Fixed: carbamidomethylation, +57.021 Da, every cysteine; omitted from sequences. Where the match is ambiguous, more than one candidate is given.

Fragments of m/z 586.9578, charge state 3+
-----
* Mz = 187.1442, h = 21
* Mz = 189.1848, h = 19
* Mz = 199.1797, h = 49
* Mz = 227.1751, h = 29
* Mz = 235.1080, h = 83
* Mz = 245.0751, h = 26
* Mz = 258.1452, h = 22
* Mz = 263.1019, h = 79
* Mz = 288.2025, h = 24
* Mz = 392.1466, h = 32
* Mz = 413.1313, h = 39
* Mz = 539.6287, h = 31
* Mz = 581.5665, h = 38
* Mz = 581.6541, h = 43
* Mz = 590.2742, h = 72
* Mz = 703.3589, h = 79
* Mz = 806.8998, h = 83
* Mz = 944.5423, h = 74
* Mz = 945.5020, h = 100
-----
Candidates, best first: {"FDEFFKELLENAEK": 0.90}
Modified residues: none
Elemental formula: C82H119N17O26
Calculated monoisotopic mass: 1757.8512 Da
Error: +0.2 ppm
Cleavages seen: 5 of 13
Source protein: Glypican-4 (Gpc4, P51655)
Location: 105-118
Precursor neutral mass: 1757.852 Da
Residues the ladder does not order: F1-D2, F4-K6, E7-L8, E10-K14
Peak labels: y8 at 945.5020, a2 at 235.1080, y6 at 703.3589, b2 at 263.1019, y5 at 590.2742, LL-CO internal at 199.1797, b3 at 392.1466, LL internal at 227.1751, DE internal at 245.0751, y2-H2O at 258.1452

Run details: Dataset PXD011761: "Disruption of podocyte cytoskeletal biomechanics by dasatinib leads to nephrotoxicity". Taxonomy: Mus musculus. Sample conditions: strain: conditionally immortalized mouse podocyte line; material: differentiated podocytes (cultured cells); treatment: dasatinib; dose: 2 µM; time: 1 h treatment; extract: phosphotyrosine immunoprecipitation, in-gel trypsin digest. Digestion was done with trypsin. Acquired on Q Exactive.